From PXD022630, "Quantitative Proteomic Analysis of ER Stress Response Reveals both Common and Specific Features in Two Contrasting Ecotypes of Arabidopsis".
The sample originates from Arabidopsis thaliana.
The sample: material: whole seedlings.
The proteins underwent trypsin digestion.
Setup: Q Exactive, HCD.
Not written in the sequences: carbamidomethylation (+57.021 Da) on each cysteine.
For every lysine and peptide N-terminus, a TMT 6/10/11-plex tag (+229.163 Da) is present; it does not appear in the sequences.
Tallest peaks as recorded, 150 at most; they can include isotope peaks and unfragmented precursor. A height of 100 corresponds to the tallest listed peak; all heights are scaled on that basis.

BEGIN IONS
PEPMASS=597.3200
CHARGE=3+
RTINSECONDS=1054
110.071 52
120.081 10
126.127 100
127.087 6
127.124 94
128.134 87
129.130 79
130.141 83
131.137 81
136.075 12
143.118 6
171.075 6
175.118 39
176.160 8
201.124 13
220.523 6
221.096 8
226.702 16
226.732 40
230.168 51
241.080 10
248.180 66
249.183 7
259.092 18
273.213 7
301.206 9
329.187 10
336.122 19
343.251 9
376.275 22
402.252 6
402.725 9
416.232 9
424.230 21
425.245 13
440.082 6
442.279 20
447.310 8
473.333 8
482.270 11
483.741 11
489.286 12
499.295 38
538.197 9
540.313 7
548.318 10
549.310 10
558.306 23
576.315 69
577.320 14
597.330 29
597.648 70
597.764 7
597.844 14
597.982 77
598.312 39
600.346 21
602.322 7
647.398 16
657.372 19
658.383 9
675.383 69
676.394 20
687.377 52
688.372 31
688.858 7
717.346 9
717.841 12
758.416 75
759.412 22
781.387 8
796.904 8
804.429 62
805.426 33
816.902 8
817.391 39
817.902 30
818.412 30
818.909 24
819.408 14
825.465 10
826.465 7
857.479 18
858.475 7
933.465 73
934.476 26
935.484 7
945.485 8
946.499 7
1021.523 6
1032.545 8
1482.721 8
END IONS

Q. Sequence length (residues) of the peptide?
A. It has 16 residues.

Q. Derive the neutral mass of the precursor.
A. Evaluating 3 × (m/z − 1.00728) gives 1788.938 Da.

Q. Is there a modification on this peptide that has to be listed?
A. No, there is none to report.

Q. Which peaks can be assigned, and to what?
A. y(1) +R = 175.12 | y(4) +PGI = 442.28 | y(5) +G = 499.30 | y(6) +T = 600.35 | y(7) +S = 687.38 | y(8) +A = 758.42 | y(9) +V = 857.48 | b(1) +A = 301.21 | b(2) +T = 402.25 | b(3) +S = 489.29 | b(4) +S = 576.32 | b(5) +V = 675.38 | b(6) +E = 804.43 | b(7) +E = 933.47 | b(8) +V = 1032.55 | y(4)-NH3 = 425.25 | y(5)-NH3 = 482.27 | b(5)-H2O = 657.37 | a(1) = 273.21 | a(4) = 548.32 | a(5) = 647.40 | EE-H2O internal = 241.08 | EE internal = 259.09 | intact tag = 230.17 | reporter ion = 126.13 | reporter ion = 127.12 | reporter ion = 128.13 | reporter ion = 129.13 | reporter ion = 130.14 | reporter ion = 131.14 | b(4) isotope = 577.32 | b(5)-H2O isotope = 658.38 | b(5) isotope = 676.39 | y(7) isotope = 688.37 | y(8) isotope = 759.41 | b(6) isotope = 805.43 | y(9) isotope = 858.48 | b(7) isotope = 934.48 | b(7) 2nd isotope = 935.48

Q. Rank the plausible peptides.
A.
1. ATSSVEEVASTGPGIR | 99%

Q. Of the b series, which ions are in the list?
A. b1, b2, b3, b4, b5, b6, b7 and b8.